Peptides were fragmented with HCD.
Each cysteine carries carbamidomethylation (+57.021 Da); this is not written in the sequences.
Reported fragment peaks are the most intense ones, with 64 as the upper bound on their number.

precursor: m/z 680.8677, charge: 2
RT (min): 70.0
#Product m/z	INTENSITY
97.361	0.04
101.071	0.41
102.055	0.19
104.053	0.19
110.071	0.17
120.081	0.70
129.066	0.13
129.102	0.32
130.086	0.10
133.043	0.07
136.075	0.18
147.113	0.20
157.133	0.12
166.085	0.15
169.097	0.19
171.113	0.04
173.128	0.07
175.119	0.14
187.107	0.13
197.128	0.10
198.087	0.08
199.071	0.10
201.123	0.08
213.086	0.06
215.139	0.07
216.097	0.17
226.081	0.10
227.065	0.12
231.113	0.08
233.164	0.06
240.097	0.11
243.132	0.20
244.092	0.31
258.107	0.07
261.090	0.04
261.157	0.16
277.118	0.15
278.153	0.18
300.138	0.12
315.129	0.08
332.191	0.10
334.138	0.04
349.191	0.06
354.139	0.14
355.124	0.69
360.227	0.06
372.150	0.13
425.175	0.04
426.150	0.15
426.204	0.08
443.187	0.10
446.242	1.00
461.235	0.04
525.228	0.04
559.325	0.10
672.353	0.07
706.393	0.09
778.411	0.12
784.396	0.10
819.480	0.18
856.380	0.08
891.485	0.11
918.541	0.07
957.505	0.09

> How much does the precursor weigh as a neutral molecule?
1359.721 Da, found by subtracting 1.00728 from the m/z and multiplying the difference by 2.

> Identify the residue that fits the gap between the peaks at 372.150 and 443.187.
Observed difference: 71.037. Matching residue: alanine (A). Residue mass: 71.037.

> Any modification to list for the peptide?
No modifications to list.

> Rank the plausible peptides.
* QDQAVLFIPAMK, probability 0.99

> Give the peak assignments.
y4 446.242
imm. F 120.081
b3-17 355.124
a1 101.071
y1-18 129.102
b2 244.092
y1 147.113
int PA 169.097
imm. M 104.053
y2 278.153
y7 819.480
a2 216.097
int LF 261.157
b3-18 354.139
b3 372.150
int PAM 300.138
b2-17 227.065
b2-18 226.081
y5 559.325
b7-18 784.396
b4 443.187
y1-17 130.086
y6 706.393
int DQA 315.129
y8 918.541
parent-17^2 672.353
int LF-28 233.164
y3 349.191
int VLF 360.227
b5-17 525.228
int AV 171.113
b4-18 425.175

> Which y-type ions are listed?
y1, y2, y3, y4, y5, y6, y7 and y8.

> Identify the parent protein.
Platelet glycoprotein VI (GP6, Q9HCN6), residues 68 to 79.

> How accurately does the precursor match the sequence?
m/z calculated: 680.8683. Resulting error: -0.9 ppm.